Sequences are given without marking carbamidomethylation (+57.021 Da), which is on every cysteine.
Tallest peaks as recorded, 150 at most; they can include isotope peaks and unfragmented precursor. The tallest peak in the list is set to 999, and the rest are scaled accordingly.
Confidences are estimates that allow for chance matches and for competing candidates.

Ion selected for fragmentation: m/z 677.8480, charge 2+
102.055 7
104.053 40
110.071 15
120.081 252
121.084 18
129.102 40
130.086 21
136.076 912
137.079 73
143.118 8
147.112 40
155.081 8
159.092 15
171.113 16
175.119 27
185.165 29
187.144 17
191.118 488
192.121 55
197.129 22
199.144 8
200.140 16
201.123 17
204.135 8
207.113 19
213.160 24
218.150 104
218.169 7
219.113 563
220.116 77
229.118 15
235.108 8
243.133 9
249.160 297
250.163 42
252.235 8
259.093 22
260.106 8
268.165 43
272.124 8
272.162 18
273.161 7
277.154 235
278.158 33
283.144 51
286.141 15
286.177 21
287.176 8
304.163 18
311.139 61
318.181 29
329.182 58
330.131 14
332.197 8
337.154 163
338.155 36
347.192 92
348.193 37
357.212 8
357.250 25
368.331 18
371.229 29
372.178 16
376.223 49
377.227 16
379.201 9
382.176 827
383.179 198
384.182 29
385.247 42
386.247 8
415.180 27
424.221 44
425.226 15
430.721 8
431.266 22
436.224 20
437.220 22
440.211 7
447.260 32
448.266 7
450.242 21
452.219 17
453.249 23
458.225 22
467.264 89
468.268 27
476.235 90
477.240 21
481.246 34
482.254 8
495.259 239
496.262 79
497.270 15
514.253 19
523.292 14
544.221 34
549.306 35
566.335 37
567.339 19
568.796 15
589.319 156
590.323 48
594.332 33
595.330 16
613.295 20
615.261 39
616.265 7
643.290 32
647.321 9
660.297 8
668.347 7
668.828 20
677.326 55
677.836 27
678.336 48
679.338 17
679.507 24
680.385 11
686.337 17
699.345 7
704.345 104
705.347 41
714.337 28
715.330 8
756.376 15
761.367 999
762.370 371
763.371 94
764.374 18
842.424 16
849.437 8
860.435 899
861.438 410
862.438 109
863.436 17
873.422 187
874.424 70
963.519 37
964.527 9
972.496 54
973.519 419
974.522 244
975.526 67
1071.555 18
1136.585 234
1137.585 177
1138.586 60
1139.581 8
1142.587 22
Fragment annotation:
mz,ion
102.06,immonium E
120.08,immonium F
121.08,immonium F isotope
129.10,y1-H2O
130.09,y1-NH3
136.08,immonium Y
137.08,immonium Y isotope
147.11,y1
185.17,internal LV-CO
191.12,a2
192.12,a2 isotope
200.14,y2-H2O
201.12,y2-NH3
213.16,internal LV
218.15,y2
219.11,b2
220.12,b2 isotope
229.12,internal DI
243.13,internal IE
249.16,internal YL-CO
250.16,internal YL-CO isotope
259.09,internal EE
272.12,internal VGD
277.15,internal YL
278.16,internal YL isotope
283.14,internal FY-CO
286.14,internal GDI
311.14,internal FY
329.18,y3-H2O
330.13,internal EEA
347.19,y3
348.19,y3 isotope
372.18,y7-H2O++
376.22,internal YLV
377.23,internal YLV isotope
382.18,b3
383.18,b3 isotope
384.18,b3 2nd isotope
415.18,internal GDIE
424.22,internal FYL
425.23,internal FYL isotope
430.72,y8++
458.23,y4-H2O
467.26,a4
468.27,a4 isotope
476.24,y4
477.24,y4 isotope
495.26,b4
496.26,b4 isotope
497.27,b4 2nd isotope
523.29,internal FYLV
566.34,a5
567.34,a5 isotope
568.80,y10++
589.32,y5
590.32,y5 isotope
594.33,b5
595.33,b5 isotope
686.34,y6-H2O
704.35,y6
705.35,y6 isotope
761.37,y7
762.37,y7 isotope
763.37,y7 2nd isotope
764.37,y7 3rd isotope
842.42,y8-H2O
860.44,y8
861.44,y8 isotope
862.44,y8 2nd isotope
863.44,y8 3rd isotope
973.52,y9
974.52,y9 isotope
975.53,y9 2nd isotope
1136.59,y10
1137.59,y10 isotope
1138.59,y10 2nd isotope
1139.58,y10 3rd isotope
Proposed sequence: AFYLVGDIEEAK, probability 99%
Molecular formula: C63H95N13O20
Mass error: -0.1 ppm
Matched intensity: 85%
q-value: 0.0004
Taxon: Synechocystis sp.
Cleavage: one end was not made by the enzyme

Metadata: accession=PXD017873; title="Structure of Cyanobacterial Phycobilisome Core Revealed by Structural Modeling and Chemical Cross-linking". The sample comes from Synechocystis sp. PCC 6803 substr. GT-S. The sample: treatment: BS3 chemical cross-linking. Proteins were cut into peptides with trypsin. Instrument = Q Exactive HF.